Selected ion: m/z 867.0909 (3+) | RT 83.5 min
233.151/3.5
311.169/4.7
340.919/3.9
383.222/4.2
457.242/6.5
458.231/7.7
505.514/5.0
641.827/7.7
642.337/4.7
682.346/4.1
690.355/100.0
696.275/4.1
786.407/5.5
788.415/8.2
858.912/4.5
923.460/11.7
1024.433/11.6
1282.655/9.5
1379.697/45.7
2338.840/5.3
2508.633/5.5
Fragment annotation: 458.231 = y4; 786.407 = y7; 923.460 = y8; 1282.655 = y11; 641.827 = y11^2; 1379.697 = y12; 690.355 = y12^2; 788.415 = y14^2; 1024.433 = b9; 311.169 = int(NPV); 457.242 = int(QTLN)
Top hit: AYGEM[+15.9949]QTLNPVPPYVHNTLPGRE [90%]
Modifications: oxidation on M5 | Precursor mass error: -1.1 ppm | Intensity explained: 83% | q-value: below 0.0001 | Protein match: Manganese-containing catalase (BATR1942_20945, A0ABN3ZG85) | Protein positions: 251-273 | Residues whose order the peaks leave open: A1-N9, P10-V11, P13-V15, N17-L19, P20-E23

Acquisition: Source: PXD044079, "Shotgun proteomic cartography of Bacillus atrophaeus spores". Source species: Bacillus atrophaeus ATCC 9372. Conditions of this sample: strain: ATCC 9372; material: spores; extract: SDS-PAGE single band, trypsin digest. The peptides come from proteins digested with trypsin. MS/MS acquired on Q Exactive HF.